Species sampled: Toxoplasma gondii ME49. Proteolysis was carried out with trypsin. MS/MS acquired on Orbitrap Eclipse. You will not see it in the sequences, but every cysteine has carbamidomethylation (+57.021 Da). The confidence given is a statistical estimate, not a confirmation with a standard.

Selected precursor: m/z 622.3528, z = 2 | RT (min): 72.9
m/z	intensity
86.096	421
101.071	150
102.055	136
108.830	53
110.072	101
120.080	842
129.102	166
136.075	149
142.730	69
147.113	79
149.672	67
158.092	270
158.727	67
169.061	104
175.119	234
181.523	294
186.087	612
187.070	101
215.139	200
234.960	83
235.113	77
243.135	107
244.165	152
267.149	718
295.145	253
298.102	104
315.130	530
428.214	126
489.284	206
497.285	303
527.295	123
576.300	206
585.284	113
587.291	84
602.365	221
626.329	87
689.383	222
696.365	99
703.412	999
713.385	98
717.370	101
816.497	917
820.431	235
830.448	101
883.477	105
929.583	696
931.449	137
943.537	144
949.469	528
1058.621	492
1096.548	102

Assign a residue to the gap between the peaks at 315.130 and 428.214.
The gap is 113.084, which matches leucine or isoleucine (L/I), residue mass 113.084.

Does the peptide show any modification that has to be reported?
None.

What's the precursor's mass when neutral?
1242.691 Da. Working: subtract the proton mass 1.00728 from the m/z, then multiply by 2.

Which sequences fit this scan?
NAELITLSNLR
Confidence: 99%

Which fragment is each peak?
y6 = 703.41, y7 = 816.50, y8 = 929.58, b2 = 186.09, b3 = 315.13, y9 = 1058.62, imm(L/I) = 86.10, a2 = 158.09, y1 = 175.12, y5 = 602.37, y4 = 489.28, internal IT = 215.14, imm(E) = 102.06, b4 = 428.21, internal EL = 243.14, b2-NH3 = 169.06, b3-NH3 = 298.10

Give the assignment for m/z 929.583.
For m/z 929.583, the assignment is y8: the last 8 residues (LITLSNLR), charge 1+.

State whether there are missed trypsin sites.
No missed cleavages.

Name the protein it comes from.
Zinc finger, C3HC4 type (RING finger) domain-containing protein (TGME49_226780, S8F101), residues 723 to 733.

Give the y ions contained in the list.
y1, y4, y5, y6, y7, y8 and y9.